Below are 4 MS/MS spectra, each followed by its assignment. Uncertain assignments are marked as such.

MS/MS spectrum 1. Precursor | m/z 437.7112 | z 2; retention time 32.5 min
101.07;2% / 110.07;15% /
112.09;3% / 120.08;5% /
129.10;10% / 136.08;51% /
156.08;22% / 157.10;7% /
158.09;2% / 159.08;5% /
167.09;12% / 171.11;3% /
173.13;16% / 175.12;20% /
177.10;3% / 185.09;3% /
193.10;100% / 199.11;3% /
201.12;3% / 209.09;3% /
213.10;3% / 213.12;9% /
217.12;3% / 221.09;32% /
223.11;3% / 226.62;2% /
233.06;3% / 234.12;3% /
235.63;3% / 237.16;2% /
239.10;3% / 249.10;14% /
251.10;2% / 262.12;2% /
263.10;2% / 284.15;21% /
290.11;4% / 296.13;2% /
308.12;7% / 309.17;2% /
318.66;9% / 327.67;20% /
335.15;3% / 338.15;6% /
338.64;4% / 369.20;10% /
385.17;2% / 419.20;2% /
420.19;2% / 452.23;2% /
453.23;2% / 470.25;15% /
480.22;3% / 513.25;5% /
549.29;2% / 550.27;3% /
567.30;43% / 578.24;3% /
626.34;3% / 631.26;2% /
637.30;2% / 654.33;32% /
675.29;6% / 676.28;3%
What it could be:
1. GYSPTH[+57.0215]R (high)
Calculated monoisotopic mass: 873.4093 Da
Precursor mass error: -1.7 ppm
Matched intensity: 70%
Assignments:
mz,ion
193.10,a2
136.08,Imm-Y
567.30,y4
654.33,y5
221.09,b2
284.15,y4^2
327.67,y5^2
175.12,y1
470.25,y3
110.07,Imm-H
369.20,y2
318.66,y5-H2O^2
308.12,b3
157.10,internal SP-CO
290.11,b3-H2O
112.09,Imm-R-NH3
199.11,internal PT
185.09,internal SP
171.11,internal PT-CO
223.11,internal YS-CO
550.27,y4-NH3
549.29,y4-H2O
637.30,y5-NH3
452.23,y3-H2O
296.13,internal TH[+57.0215]
158.09,y1-NH3
251.10,internal YS

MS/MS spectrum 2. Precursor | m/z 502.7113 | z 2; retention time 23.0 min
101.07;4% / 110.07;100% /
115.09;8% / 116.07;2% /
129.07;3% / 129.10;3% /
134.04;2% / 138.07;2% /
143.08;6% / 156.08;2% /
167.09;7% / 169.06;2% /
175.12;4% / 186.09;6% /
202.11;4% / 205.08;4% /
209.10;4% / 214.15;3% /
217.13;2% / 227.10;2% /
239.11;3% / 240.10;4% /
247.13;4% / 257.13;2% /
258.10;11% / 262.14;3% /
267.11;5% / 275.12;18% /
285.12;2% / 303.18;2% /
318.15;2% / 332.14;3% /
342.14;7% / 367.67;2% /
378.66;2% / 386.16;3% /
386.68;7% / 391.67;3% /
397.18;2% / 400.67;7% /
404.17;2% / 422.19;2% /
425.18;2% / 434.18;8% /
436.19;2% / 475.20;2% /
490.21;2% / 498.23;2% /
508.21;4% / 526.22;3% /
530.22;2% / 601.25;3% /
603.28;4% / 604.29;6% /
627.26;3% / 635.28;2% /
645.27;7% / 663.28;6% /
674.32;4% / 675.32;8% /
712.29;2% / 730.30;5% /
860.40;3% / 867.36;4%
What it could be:
1. HHEASTHAD (very high)
Calculated monoisotopic mass: 1003.4108 Da
Precursor mass error: -2.7 ppm
Matched intensity: 60%
Assignments:
mz,ion
110.07,Imm-H
275.12,b2
434.18,y8^2
400.67,b7^2
342.14,y3
645.27,b6-H2O
663.28,b6
267.11,internal HE
730.30,y7
205.08,y2
867.36,y8
247.13,a2
209.10,internal HA
332.14,b6^2
386.16,b3-H2O
601.25,y6
391.67,b7-H2O^2
239.11,internal TH
134.04,y1
635.28,a6
712.29,y7-H2O
425.18,y4-H2O
436.19,b8^2
475.20,b4
404.17,b3
530.22,y5

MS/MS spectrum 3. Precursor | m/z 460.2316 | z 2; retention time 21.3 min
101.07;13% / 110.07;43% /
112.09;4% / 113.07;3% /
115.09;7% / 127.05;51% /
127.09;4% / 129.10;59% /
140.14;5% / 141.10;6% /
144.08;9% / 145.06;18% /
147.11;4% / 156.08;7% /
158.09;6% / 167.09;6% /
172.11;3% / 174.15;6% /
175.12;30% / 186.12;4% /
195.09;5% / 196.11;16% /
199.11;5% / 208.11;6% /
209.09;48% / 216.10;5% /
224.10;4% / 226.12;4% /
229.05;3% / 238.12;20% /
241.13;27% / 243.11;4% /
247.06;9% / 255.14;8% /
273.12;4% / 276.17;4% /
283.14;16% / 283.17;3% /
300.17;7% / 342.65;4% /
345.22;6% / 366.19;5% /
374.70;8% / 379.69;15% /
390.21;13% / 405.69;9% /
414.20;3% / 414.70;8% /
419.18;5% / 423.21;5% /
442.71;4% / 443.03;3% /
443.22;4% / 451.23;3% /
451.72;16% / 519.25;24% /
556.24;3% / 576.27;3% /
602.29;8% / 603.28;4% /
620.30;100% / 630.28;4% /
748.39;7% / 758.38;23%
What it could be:
1. [+57.0215]-NKTENTR (moderate)
Assignments:
mz,ion
620.30,y5
175.12,y1
519.25,y4
283.14,b2-NH3
451.72,p-NH3^2
390.21,y3
144.08,a1
602.29,y5-H2O
374.70,y6^2
748.39,y6
300.17,b2
158.09,y1-NH3
366.19,y6-NH3^2
112.09,Imm-R-NH3
276.17,y2
451.23,p-H2O^2

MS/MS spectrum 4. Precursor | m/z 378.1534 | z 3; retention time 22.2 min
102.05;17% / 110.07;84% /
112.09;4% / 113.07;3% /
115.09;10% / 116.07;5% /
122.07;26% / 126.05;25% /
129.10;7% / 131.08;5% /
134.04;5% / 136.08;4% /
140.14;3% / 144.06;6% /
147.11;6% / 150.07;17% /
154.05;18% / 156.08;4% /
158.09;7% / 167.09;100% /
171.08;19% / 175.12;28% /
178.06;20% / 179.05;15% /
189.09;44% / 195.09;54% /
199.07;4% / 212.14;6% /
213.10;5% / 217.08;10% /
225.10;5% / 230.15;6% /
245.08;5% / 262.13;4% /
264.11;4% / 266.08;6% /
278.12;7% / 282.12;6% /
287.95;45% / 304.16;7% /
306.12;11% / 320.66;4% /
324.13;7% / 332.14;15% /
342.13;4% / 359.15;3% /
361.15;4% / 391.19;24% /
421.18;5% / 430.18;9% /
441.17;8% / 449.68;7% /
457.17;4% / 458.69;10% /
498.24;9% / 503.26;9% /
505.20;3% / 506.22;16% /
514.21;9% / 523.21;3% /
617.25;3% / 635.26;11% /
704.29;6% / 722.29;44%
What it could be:
1. SEGHSEDSER (very high)
Calculated monoisotopic mass: 1131.4429 Da
Precursor mass error: -4.0 ppm
Matched intensity: 43%
Assignments:
mz,ion
110.07,Imm-H
722.29,y6
189.09,a2
175.12,y1
391.19,y3
102.05,Imm-E
506.22,y4
635.26,y5
306.12,internal EGH-H2O
217.08,b2
458.69,y8^2
430.18,y7^2
514.21,y9-H2O^2
158.09,y1-NH3
304.16,y2
324.13,internal EGH
449.68,y8-H2O^2
704.29,y6-H2O
282.12,internal GHS
421.18,y7-H2O^2
264.11,internal GHS-H2O
112.09,Imm-R-NH3
199.07,b2-H2O
617.25,y5-H2O
523.21,y9^2

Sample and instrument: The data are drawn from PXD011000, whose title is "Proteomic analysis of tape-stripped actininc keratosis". The sample originates from Homo sapiens. The sample: material: tape-stripped skin stratum corneum; clinical group: normal skin. Proteolytic enzyme: trypsin. The mass spectrometer used was Q Exactive, with HCD as the fragmentation method.